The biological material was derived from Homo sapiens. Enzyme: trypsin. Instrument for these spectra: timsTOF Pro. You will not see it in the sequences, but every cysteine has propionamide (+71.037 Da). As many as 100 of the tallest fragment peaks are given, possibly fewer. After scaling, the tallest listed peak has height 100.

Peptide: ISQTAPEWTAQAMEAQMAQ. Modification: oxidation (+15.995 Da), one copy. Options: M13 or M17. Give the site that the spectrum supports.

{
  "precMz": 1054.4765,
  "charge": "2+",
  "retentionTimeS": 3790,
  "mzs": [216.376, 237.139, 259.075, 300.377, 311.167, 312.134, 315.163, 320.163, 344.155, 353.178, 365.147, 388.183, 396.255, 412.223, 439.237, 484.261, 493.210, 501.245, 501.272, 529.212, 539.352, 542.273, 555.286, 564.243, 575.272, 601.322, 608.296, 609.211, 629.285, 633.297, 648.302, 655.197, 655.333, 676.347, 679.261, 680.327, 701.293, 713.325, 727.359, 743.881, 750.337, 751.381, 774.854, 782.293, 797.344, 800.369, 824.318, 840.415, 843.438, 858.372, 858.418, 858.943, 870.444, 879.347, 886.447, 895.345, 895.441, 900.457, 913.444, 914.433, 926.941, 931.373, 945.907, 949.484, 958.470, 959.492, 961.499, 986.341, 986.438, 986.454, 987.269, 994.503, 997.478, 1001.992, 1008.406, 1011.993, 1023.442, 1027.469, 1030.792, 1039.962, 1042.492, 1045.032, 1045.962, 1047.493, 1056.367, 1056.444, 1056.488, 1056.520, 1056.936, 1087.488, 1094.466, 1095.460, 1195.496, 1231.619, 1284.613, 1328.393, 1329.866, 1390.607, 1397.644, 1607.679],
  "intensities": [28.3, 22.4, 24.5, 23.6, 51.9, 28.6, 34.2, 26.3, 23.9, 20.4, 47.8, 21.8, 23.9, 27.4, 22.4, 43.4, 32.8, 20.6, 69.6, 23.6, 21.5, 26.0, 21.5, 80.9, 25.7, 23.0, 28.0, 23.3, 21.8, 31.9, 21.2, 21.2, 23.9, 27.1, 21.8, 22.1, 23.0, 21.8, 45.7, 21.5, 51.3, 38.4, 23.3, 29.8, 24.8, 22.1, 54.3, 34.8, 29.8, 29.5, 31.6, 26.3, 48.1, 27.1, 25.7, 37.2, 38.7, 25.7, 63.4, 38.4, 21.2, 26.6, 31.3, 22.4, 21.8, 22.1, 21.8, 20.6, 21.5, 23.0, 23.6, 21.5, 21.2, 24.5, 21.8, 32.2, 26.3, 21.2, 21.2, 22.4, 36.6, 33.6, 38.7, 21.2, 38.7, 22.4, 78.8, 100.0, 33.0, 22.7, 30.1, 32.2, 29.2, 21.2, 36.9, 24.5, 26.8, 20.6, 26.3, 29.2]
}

A fit to y3 at 365.147, y4 at 493.210 and y5 at 564.243 is obtained with M17 and not with M13. Assigned site M17: ISQTAPEWTAQAMEAQM[Oxidation]AQ.

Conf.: 0.99
Assigned peaks:
y5	564.243
b5	501.272
b8	913.444
y7	824.318
b3-H2O	311.167
y3	365.147
b7	727.359
b8-H2O	895.441
p-NH3 2+	1045.962
b12	1284.613
y4	493.210
y10	1094.466
y11	1195.496
y14	1607.679
b4-H2O	412.223
y9	1023.442
b13-H2O	1397.644
SQTA internal	388.183
y6-CH4SO	629.285
PEWTAQ internal	713.325
b9-NH3	997.478